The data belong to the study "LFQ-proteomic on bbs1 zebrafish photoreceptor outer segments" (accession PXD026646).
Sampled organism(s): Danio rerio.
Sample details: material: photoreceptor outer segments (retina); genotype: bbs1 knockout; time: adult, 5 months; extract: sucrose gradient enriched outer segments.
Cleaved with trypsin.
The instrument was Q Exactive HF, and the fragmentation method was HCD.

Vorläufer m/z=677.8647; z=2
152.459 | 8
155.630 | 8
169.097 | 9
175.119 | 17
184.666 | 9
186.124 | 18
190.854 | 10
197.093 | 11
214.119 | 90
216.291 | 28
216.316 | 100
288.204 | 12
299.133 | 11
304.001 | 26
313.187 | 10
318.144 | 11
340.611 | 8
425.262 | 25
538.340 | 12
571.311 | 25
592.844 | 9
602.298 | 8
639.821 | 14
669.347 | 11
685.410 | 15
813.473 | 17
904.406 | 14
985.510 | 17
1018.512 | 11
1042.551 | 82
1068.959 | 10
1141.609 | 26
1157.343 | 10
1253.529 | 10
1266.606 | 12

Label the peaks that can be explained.
| m/z | ion |
|---|---|
| 175.119 | y1 +R |
| 288.204 | y2 +L |
| 425.262 | y3 +H |
| 538.340 | y4 +I |
| 685.410 | y5 +F |
| 813.473 | y6 +Q |
| 985.510 | y8 +GD |
| 1042.551 | y9 +G |
| 1141.609 | y10 +V |
| 571.311 | y10(2+) |
| 214.119 | b2 +VN |
| 313.187 | b3 +V |
| 197.093 | b2-17 |
| 186.124 | a2 |
| 669.347 | parent-17(2+) |

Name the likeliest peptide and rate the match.
VNVGGDQFIHLR [99%]